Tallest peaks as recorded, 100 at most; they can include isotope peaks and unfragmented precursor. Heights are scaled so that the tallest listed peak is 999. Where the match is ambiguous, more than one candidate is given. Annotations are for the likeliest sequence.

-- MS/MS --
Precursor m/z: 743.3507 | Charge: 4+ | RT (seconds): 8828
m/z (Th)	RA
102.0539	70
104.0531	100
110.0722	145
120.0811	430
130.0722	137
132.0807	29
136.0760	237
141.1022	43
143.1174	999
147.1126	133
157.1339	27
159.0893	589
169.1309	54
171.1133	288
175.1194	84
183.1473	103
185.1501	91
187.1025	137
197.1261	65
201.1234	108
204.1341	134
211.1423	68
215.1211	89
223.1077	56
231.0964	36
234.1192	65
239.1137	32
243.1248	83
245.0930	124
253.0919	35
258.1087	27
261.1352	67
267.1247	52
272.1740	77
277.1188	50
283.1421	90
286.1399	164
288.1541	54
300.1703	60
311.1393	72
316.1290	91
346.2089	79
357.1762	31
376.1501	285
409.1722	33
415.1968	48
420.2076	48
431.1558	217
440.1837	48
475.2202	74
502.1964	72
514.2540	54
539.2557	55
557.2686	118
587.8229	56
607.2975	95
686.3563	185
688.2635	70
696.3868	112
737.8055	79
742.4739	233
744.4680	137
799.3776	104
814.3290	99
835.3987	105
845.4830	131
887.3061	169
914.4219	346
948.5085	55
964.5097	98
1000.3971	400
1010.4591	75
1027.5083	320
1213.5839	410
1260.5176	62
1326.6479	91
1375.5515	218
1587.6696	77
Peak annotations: 143.1174 [a2+], 159.0893 [imm. W], 120.0811 [imm. F], 1213.5839 [y10+], 914.4219 [y8+], 1027.5083 [y9+], 171.1133 [b2+], 376.1501 [internal-PYD], 136.0760 [imm. Y], 286.1399 [b3+], 110.0722 [imm. H], 204.1341 [y2+], 147.1126 [y1+], 557.2686 [y5+], 183.1473 [internal-IP-CO], 607.2975 [y10++], 272.1740 [internal-IW-CO], 475.2202 [internal-PYDV], 102.0539 [imm. E], 211.1423 [internal-IP], 300.1703 [internal-IW], 539.2557 [y5-H2O+], 514.2540 [y9++], 420.2076 [y4+], 415.1968 [internal-WLD], 253.0919 [internal-HD], 239.1137 [internal-HT], 357.1762 [b4+]
Hits:
1. AVDAGFDEHDIPYDVIWLDIEHTDGK | 90%
Modified residues: none
Chemical formula: C134H192N32O45
Error: +0.6 ppm
Explained intensity: 53%
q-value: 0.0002
Protein match: Glucosidase alpha, neutral C (GANC, A0A8V0Z9N2)
Location: 380-405
Taxon: Gallus gallus
Residues the ladder does not order: A1-V2, G5-I16, D19-E21, T23-D24

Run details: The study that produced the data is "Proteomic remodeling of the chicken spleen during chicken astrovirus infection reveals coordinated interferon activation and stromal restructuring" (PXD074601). Sample source (organism): Gallus gallus. Sample details: strain: specific-pathogen-free White Leghorn; material: spleen; time: 4 days post-infection. Digestion enzyme: trypsin. Analysis was carried out on Q Exactive.